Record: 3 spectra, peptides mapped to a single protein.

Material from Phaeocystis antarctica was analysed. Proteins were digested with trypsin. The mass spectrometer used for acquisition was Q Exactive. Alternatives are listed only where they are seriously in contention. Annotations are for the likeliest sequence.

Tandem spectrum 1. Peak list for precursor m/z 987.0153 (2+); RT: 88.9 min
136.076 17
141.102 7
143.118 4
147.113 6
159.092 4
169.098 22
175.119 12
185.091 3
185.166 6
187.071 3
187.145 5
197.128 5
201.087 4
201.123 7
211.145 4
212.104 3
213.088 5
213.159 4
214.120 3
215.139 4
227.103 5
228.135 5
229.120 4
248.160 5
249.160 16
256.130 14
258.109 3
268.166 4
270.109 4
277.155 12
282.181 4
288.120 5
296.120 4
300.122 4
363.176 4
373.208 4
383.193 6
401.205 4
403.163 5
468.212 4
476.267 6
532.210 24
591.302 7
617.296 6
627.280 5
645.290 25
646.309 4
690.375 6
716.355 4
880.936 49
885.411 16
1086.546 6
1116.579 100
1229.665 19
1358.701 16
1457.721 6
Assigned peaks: y1 +K (147.113), y2 +T (248.160), y4 +EV (476.267), y5 +D (591.302), y6 +V (690.375), y10 (1116.579), y11 +L (1229.665), y12 +E (1358.701), y16^2+ (880.936), b2 +VL (213.159), a2 (185.166), int(PA-CO) (141.102), int(PA) (169.098), int(SI) (201.123), int(LP) (211.145), int(PE) (227.103), int(EV) (229.120), int(PAS) (256.130), int(LPA) (282.181), int(PASM[Oxidation]) (403.163), int(PASM[Oxidation]E) (532.210), int(PASM[Oxidation]EL) (645.290)
Proposed peptides: {"VLPASM[Oxidation]ELPESIVDEVTK": 0.99}

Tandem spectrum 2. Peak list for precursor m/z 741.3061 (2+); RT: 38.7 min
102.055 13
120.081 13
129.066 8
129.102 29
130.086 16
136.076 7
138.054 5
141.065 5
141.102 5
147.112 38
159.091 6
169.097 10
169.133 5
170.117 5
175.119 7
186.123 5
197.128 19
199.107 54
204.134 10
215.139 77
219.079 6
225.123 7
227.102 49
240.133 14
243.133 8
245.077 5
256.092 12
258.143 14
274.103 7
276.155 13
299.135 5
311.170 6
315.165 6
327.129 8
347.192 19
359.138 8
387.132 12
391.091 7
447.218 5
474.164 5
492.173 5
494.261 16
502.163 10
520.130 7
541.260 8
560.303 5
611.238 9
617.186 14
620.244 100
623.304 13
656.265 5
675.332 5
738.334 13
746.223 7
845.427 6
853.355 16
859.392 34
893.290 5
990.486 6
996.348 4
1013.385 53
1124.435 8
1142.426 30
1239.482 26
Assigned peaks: y1 +K (147.112), y2 +E (276.155), y3 +A (347.192), y4 +F (494.261), y5 +E (623.304), y6 +D (738.334), y7 +D (853.355), y8 +C[Carbamidomethyl] (1013.385), y9 +E (1142.426), y10 +P (1239.482), y10^2+ (620.244), b2 +EL (243.133), y1-H2O (129.102), y1-NH3 (130.086), y2-H2O (258.143), b2-H2O (225.123), a1 (102.055), a2 (215.139), int(PE-CO) (199.107), int(PE) (227.102), int(DE) (245.077), int(PEC[Carbamidomethyl]) (387.132), int(C[Carbamidomethyl]DD) (391.091), int(EC[Carbamidomethyl]DD) (520.130), int(PEC[Carbamidomethyl]DD) (617.186), int(PEC[Carbamidomethyl]DDE) (746.223), immonium F (120.081)
Proposed peptides: {"ELPEC[Carbamidomethyl]DDEFAEK": 0.99}

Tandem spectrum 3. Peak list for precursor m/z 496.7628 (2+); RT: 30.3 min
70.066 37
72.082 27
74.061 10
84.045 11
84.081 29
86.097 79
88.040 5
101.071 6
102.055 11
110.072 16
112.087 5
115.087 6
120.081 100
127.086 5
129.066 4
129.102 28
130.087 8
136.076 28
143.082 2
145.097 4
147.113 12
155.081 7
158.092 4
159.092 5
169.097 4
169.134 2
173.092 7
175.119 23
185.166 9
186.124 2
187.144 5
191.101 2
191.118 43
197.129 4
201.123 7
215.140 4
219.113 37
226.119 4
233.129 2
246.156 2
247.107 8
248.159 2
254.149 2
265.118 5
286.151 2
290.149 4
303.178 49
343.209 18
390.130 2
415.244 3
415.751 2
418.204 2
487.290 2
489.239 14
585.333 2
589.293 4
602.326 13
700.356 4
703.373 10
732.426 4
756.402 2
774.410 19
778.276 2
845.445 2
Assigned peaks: y1 +R (175.119), y2 +Q (303.178), y3 +D (418.204), y4 +A (489.239), y5 +L (602.326), y6 +T (703.373), y7 +A (774.410), y8 +A (845.445), b2 +FA (219.113), b3 +A (290.149), y1-NH3 (158.092), y2-NH3 (286.151), y7-H2O (756.402), a2 (191.118), int(AA-CO) (115.087), int(AA) (143.082), int(AT-CO) (145.097), int(AT-H2O) (155.081), int(AT) (173.092), int(TL-CO) (187.144), int(TL-H2O) (197.129), int(TL) (215.140), immonium T (74.061), immonium Q-NH3 (84.045), immonium L/I (86.097), immonium D (88.040), immonium Q (101.071), immonium R-NH3 (112.087), immonium F (120.081)
Proposed peptides: {"FAATLADQR": 0.99}

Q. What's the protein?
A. peptidylprolyl isomerase (PANT1444_LOCUS20519, A0A7S0I4M1).

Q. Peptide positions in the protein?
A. ELPECDDEFAEK (309-320), VLPASMELPESIVDEVTK (361-378), FAATLADQR (381-389).

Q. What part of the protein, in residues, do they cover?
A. A total of 39 of 547 residues (7%).